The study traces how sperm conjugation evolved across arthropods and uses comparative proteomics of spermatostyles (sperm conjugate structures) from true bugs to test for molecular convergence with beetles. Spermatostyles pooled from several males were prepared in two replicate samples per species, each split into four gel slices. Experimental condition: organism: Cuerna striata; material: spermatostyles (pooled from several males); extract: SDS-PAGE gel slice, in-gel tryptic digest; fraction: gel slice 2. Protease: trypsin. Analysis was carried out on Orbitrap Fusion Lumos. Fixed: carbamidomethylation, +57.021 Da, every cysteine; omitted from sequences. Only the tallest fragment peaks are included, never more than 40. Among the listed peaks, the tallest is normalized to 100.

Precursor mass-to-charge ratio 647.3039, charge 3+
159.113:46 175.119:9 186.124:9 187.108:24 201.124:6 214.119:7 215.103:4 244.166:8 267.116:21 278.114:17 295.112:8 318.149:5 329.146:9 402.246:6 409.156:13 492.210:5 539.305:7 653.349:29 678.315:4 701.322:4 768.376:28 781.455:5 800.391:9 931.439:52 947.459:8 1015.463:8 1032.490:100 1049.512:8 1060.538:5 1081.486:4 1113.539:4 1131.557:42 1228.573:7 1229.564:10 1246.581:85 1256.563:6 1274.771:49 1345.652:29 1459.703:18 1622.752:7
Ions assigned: 175.12 -> y1 | 402.25 -> y3 | 539.31 -> y4 | 653.35 -> y5 | 768.38 -> y6 | 931.44 -> y7 | 1032.49 -> y8 | 1131.56 -> y9 | 1246.58 -> y10 | 1345.65 -> y11 | 1459.70 -> y12 | 1622.75 -> y13 | 187.11 -> b2 | 318.15 -> b3 | 1015.46 -> y8-NH3 | 1113.54 -> y9-H2O | 1228.57 -> y10-H2O | 1229.56 -> y10-NH3 | 159.11 -> a2 | 186.12 -> int(NV-CO) | 201.12 -> int(VT) | 214.12 -> int(NV) | 215.10 -> int(VD) | 267.12 -> int(MY-CO) | 278.11 -> int(YN) | 295.11 -> int(MY) | 329.15 -> int(NVD) | 409.16 -> int(MYN) | 492.21 -> int(YNVD)
Possible identities:
  SVMYNVDVTYDNHQVR (99%)
Molecular formula: C83H126N24O28S | Precursor mass error: +0.2 ppm | Source protein: Uncharacterized protein (g.43786, A0A1B6FBW4) | Precursor neutral mass: 1938.890 Da